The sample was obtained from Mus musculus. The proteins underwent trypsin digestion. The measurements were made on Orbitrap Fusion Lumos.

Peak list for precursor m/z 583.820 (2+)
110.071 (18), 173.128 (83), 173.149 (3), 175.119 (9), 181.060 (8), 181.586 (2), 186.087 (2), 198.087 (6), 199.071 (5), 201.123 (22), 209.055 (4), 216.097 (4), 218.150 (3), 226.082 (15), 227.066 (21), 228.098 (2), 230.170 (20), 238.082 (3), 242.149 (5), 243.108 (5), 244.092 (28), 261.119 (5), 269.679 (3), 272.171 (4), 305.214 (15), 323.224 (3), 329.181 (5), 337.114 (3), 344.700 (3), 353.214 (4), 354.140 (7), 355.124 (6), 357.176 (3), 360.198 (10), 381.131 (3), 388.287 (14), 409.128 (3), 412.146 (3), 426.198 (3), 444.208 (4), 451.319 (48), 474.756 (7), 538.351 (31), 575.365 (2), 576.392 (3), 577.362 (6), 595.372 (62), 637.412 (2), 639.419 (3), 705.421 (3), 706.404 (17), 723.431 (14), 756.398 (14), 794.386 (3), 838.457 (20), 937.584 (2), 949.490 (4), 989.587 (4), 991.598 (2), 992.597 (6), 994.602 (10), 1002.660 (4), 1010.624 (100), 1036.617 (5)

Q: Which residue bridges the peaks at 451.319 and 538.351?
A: They sit 87.032 apart, and that matches serine (S) (residue mass 87.032).

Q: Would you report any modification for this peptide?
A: Yes; a TMTpro tag on K8.

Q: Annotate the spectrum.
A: 451.319: y1, 538.351: y2, 595.372: y3, 723.431: y4, 838.457: y5, 201.123: b2, 329.181: b3, 444.208: b4, 577.362: y3-H2O, 705.421: y4-H2O, 706.404: y4-NH3, 353.214: y4-H2O++, 949.490: y6-NH3, 474.756: y6-H2O++, 426.198: b4-H2O, 173.128: a2, 186.087: QG internal, 216.097: QD-CO internal, 242.149: LQ internal, 244.092: QD internal, 357.176: LQD internal, 305.214: whole tag

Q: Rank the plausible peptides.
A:
1) SLQDQGSK[+304.2071] (confident)

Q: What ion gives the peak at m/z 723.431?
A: m/z 723.431 corresponds to y4, i.e. the last 4 residues (QGSK), charge 1+.

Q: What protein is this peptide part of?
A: Protein Hook homolog 3 (Hook3, Q8BUK6), residues 530 to 537.

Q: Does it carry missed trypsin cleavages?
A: Count: 0.